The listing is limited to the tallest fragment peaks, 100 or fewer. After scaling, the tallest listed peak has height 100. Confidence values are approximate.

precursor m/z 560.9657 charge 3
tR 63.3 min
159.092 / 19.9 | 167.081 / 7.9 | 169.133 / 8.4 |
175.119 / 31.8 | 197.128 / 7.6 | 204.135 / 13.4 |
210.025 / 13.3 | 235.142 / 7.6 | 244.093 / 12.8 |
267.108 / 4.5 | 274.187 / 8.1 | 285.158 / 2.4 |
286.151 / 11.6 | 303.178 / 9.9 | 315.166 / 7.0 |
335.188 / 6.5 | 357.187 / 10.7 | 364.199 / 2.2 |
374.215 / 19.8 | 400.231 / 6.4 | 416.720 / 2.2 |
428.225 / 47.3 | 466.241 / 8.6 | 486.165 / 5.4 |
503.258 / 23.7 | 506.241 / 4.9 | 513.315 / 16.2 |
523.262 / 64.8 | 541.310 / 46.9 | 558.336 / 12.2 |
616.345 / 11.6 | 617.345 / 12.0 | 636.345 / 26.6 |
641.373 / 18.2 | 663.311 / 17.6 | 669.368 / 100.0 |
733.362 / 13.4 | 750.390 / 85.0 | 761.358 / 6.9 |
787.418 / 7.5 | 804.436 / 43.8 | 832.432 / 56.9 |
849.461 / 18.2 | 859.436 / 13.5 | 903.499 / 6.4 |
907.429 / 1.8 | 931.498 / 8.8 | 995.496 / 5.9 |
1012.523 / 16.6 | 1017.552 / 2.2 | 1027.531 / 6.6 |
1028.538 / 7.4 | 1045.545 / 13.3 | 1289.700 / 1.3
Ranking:
1) RAEALQYVNLGYQR - very high, 99%
Modified residues: none
Calculated mass: 1679.8744 Da
Precursor mass error: +0.5 ppm
Intensity explained: 74%
Bond coverage: 11 of 13
Protein: Complement C3 (LOC106569365, A0A1S3LZ12)
Precursor neutral mass: 1679.875 Da
Stretches of unproven order: R1-E3
Peaks accounted for: y1+ = 175.119, y2+ = 303.178, y3+ = 466.241, y4+ = 523.262, y5+ = 636.345, y6+ = 750.390, y7+ = 849.461, y8+ = 1012.523, b3+ = 357.187, b4+ = 428.225, b5+ = 541.310, b6+ = 669.368, b6++ = 335.188, b7+ = 832.432, b7++ = 416.720, b8+ = 931.498, b9+ = 1045.545, y2-NH3+ = 286.151, y4-NH3+ = 506.241, y6-NH3+ = 733.362, y8-NH3+ = 995.496, b9-H2O+ = 1027.531, a4+ = 400.231, a5+ = 513.315, a6+ = 641.373, a7+ = 804.436, a8+ = 903.499, a9+ = 1017.552, int(NLG) = 285.158, b9-H2O+ isotope = 1028.538

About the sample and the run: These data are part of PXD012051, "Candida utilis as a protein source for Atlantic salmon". The origin of the sample is Salmo salar. Conditions of this sample: material: blood plasma. The sample was digested using trypsin. The spectra were recorded on Q Exactive.